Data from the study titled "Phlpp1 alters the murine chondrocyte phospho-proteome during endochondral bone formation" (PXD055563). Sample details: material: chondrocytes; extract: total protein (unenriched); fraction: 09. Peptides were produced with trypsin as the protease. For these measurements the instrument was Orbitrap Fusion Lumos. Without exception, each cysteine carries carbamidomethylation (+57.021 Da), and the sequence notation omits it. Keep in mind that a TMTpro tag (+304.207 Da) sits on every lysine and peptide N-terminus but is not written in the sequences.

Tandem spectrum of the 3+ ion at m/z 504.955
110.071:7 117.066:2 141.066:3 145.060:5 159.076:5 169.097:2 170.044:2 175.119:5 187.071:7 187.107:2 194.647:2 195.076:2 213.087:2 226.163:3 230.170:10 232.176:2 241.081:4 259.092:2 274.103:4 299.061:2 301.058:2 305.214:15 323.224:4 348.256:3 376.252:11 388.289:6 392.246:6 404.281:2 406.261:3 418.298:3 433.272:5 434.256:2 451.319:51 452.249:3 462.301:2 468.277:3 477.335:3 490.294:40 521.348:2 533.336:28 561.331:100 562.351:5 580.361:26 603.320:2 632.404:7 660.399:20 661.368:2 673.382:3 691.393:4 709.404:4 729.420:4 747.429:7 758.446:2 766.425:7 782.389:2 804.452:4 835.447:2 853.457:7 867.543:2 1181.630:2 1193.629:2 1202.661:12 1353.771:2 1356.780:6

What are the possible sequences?
* AGGAVSGEEK, secure, 99%

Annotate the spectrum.
117.066 -> int SG-CO, 145.060 -> int SG, 159.076 -> int GE-CO, 169.097 -> int VS-H2O, 187.071 -> int GE, 187.107 -> int VS, 226.163 -> y1++, 241.081 -> int EE-H2O, 259.092 -> int EE, 274.103 -> int SGE, 305.214 -> cleaved tag, 348.256 -> a1, 376.252 -> b1, 433.272 -> b2, 451.319 -> y1, 462.301 -> a3, 490.294 -> b3, 533.336 -> a4, 561.331 -> b4, 562.351 -> y2-H2O, 580.361 -> y2, 632.404 -> a5, 660.399 -> b5, 691.393 -> y3-H2O, 709.404 -> y3, 729.420 -> b6-H2O, 747.429 -> b6, 766.425 -> y4, 804.452 -> b7, 835.447 -> y5-H2O, 853.457 -> y5

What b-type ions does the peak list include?
b1, b2, b3, b4, b5, b6 and b7.